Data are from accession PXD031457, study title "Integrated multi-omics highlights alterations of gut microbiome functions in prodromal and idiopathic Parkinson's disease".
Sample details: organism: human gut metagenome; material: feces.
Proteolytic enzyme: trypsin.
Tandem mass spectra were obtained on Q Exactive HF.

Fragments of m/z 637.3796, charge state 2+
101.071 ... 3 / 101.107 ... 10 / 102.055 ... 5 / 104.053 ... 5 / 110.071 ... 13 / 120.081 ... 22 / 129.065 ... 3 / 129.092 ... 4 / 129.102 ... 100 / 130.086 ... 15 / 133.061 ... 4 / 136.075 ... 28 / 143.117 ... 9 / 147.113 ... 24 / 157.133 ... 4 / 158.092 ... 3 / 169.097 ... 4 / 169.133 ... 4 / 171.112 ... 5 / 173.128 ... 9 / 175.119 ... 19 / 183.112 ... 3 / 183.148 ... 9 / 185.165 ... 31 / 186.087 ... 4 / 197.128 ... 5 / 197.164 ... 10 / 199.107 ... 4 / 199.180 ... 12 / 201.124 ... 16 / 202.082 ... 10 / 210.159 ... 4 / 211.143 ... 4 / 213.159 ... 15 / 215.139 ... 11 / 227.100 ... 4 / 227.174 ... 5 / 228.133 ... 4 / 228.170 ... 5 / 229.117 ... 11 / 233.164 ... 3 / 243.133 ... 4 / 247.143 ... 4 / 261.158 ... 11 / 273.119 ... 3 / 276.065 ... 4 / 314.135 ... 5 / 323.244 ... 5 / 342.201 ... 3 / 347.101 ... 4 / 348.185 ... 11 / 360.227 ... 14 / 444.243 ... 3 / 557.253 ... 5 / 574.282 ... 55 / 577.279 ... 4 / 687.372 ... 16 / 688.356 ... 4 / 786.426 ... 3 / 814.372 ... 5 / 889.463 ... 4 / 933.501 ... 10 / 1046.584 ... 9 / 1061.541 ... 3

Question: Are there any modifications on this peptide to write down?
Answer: No, none to report.

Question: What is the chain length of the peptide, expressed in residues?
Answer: 11 residues.

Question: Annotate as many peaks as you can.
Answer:
147.113: y1 +K
261.158: y2 +N
348.185: y3 +S
574.282: y5 +PE
687.372: y6 +L
786.426: y7 +V
933.501: y8 +F
1046.584: y9 +L
228.170: b2 +KV
129.102: y1-H2O
130.086: y1-NH3
557.253: y5-NH3
210.159: b2-H2O
211.143: b2-NH3
323.244: b3-H2O
101.107: a1
314.135: internal-PES
360.227: internal-VLF
102.055: immonium E
120.081: immonium F

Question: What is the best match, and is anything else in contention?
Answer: KVLFVLPESNK (99%)

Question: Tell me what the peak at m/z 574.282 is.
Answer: That's y5 at m/z 574.282, in other words the last 5 residues (PESNK), charge 1+.

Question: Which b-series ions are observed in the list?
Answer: b2.

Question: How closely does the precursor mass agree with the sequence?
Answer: The expected m/z is 637.3794, making the error +0.4 ppm.

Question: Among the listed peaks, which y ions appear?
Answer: y1, y2, y3, y5, y6, y7, y8 and y9.